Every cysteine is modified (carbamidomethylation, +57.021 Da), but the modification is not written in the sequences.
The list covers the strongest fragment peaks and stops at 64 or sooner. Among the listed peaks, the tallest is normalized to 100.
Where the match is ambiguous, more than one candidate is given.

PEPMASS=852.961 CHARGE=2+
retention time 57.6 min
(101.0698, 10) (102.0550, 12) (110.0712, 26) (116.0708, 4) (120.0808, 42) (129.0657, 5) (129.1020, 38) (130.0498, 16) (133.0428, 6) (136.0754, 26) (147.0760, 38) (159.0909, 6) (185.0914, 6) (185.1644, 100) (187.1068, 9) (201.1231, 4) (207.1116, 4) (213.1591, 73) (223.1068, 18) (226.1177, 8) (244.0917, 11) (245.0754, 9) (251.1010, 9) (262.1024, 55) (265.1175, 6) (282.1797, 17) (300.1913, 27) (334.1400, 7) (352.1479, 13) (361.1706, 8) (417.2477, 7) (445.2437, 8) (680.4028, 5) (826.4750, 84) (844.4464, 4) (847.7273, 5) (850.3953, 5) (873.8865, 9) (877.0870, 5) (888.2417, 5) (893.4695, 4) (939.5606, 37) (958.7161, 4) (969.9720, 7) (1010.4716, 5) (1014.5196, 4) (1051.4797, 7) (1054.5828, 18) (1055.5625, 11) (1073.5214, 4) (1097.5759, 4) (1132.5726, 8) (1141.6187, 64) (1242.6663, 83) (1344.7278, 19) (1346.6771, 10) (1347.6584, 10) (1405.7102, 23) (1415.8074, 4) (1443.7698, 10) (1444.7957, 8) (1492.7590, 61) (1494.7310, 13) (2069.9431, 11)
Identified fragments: [(185.1644, "a2"), (826.4750, "y7"), (1242.6663, "y11"), (213.1591, "b2"), (1141.6187, "y10"), (1492.7590, "y13"), (262.1024, "y2"), (147.0760, "y1"), (939.5606, "y8"), (300.1913, "b3"), (136.0754, "Y immonium"), (223.1068, "int SY-CO"), (1054.5828, "y9"), (282.1797, "b3-H2O"), (130.0498, "y1-NH3"), (352.1479, "int SYT"), (244.0917, "y2-H2O"), (101.0698, "Q immonium"), (245.0754, "y2-NH3"), (187.1068, "int VS"), (251.1010, "int SY"), (361.1706, "y3"), (445.2437, "b4-H2O"), (334.1400, "int SYT-H2O"), (265.1175, "int YT"), (129.0657, "y1-H2O"), (680.4028, "int PRIVVD"), (844.4464, "prec-NH3 2+")]
Best match: IVSYTSDLPRIVVDQ
ID confidence: 0.99
PTMs: none | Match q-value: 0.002 | Order not fixed by the main ion series: I1-V2, P9-V12

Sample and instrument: The sample material stems from Mus musculus. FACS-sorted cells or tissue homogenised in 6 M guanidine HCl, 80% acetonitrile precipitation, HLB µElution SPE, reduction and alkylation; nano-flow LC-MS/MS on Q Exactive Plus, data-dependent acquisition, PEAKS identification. Peptides analyzed as is, no protease digest.